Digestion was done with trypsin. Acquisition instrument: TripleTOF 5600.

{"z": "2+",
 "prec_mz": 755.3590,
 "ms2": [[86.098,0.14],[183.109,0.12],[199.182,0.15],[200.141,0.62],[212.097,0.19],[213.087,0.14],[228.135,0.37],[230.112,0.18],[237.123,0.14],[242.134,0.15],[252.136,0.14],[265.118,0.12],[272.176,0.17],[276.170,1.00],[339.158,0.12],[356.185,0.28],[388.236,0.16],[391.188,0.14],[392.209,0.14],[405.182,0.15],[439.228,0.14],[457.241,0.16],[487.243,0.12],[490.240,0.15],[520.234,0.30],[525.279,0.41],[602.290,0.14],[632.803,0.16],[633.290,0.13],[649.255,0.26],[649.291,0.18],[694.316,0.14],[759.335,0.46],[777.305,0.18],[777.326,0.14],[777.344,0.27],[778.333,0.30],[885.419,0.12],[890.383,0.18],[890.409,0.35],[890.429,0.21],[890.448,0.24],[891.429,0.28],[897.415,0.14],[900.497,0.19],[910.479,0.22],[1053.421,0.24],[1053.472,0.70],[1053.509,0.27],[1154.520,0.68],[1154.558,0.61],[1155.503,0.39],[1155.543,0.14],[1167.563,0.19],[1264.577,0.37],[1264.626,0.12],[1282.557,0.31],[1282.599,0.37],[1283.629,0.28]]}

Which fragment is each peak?
276.170 → y2
391.188 → y3
520.234 → y4
649.291 → y5
777.344 → y6
890.429 → y7
1053.472 → y8
1154.520 → y9
1282.599 → y10
228.135 → b2
457.241 → b4
759.335 → y6-H2O
1264.577 → y10-H2O
632.803 → y10-H2O(2+)
633.290 → y10-NH3(2+)
439.228 → b4-H2O
602.290 → b5-H2O
200.141 → a2
230.112 → int QT
237.123 → int TY-CO
265.118 → int TY
86.098 → Imm-L/I

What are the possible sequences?
NLQTYLQEEDTR - very high, 99%